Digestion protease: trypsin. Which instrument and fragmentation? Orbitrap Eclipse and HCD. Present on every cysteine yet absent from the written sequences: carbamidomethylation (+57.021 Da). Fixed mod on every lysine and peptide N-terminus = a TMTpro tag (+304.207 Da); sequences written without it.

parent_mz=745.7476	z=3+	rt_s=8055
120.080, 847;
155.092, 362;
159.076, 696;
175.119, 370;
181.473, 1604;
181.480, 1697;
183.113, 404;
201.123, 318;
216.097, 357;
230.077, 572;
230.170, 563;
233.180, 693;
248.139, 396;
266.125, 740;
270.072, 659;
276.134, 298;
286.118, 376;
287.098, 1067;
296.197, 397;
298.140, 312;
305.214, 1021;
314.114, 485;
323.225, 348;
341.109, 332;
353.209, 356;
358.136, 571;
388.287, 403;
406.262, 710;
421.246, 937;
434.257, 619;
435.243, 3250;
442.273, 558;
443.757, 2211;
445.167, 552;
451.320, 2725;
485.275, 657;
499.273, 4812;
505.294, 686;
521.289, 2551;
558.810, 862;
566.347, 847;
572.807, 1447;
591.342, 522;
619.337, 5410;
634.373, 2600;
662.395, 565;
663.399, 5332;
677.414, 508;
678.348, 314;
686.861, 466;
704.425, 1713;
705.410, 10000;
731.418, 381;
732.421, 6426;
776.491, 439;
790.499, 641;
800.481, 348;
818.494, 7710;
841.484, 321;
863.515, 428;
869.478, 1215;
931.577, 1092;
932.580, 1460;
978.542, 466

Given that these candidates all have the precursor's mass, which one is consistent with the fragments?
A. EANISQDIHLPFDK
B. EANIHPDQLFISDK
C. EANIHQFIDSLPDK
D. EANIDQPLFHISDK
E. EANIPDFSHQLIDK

Choose C, EANIHQFIDSLPDK. b and y ions that find a matching peak: 6 for A, 8 for B, 14 for C, 6 for D and 6 for E.

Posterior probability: 0.99
Ions assigned: imm. F (120.08); int(SL-H2O) (183.11); int(SL) (201.12); int(QF-CO) (248.14); int(HQ) (266.13); int(QF) (276.13); cleaved tag (305.21); a(1) (406.26); b(1) (434.26); b(5)++ (435.24); y(1) (451.32); b(6)++ (499.27); b(2) (505.29); y(2) (566.35); b(7)++ (572.81); a(3) (591.34); b(3) (619.34); y(3) (663.40); b(9)-NH3++ (678.35); b(9)++ (686.86); a(4) (704.43); b(4) (732.42); a(5) (841.48); y(5) (863.52); b(5) (869.48); y(6) (978.54)